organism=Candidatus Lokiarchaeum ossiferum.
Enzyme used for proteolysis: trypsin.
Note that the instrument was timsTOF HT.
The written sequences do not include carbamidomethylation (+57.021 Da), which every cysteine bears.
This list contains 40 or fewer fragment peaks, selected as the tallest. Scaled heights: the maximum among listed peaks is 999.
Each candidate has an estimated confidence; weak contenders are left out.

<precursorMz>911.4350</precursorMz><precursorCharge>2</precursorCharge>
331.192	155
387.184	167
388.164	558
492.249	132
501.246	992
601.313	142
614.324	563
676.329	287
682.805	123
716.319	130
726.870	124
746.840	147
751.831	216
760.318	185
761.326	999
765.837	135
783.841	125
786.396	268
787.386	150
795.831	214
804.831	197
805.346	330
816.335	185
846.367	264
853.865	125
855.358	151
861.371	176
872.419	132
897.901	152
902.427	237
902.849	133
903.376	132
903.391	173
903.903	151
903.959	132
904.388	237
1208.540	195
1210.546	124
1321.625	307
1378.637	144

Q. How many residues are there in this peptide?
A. 15 residues in total.

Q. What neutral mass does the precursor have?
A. Take the m/z, subtract 1.00728, multiply what remains by 2, and you get 1820.855 Da.

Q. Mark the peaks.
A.
mz,ion
501.246,b4
614.324,b5
388.164,b3
1321.625,y11
786.396,y13++
902.427,prec-H2O++
1208.540,y10
331.192,y3
787.386,y7
872.419,b7

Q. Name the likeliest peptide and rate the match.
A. SYHLIEEYNLDNPSK 99%

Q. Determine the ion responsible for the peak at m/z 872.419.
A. Ion: b7. m/z: 872.419. Corresponds to the first 7 residues (SYHLIEE), charge 1+.

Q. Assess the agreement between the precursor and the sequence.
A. The deviation from the calculated m/z of 911.4363 is -1.5 ppm.

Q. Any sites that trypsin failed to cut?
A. Zero.

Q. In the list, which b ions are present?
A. b3, b4, b5 and b7.